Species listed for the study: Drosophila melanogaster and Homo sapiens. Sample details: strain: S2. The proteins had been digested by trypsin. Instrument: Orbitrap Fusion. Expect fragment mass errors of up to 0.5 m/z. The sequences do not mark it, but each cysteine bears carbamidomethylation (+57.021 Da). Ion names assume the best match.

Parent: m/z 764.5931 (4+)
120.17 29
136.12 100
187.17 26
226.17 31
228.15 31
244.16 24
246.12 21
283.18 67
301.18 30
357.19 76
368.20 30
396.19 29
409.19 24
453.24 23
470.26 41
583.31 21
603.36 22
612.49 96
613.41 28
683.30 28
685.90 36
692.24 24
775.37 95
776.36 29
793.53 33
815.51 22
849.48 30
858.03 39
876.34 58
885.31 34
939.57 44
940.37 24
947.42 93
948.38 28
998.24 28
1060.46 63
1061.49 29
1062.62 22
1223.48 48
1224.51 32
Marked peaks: Imm-F 120.17 | Imm-Y 136.12 | b2 187.17 | y2-H2O 244.16 | b3 301.18 | b4-H2O 396.19 | y3 409.19 | y10++ 612.49 | y5 683.30 | y11++ 685.90 | b6 692.24 | y13++ 793.53 | y14++ 858.03 | y7 885.31 | y15++ 939.57 | y8 998.24 | y10 1223.48 | y10 isotope 1224.51
Best hit: EGNLYDIQNMYENTFPQISDHHFDK, 0.99
Chemical formula: C135H191N35O45S; Error: -0.7 ppm; Protein match: Eukaryotic translation initiation factor 3 subunit L (eIF3l, Q9VTU4); Protein's organism: Drosophila melanogaster; Neutral mass: 3054.343 Da; Order not fixed by the main ion series: E1-G2, L4-D6, I7-M10, N13-T14, P16-Q17, S19-D20, F23-K25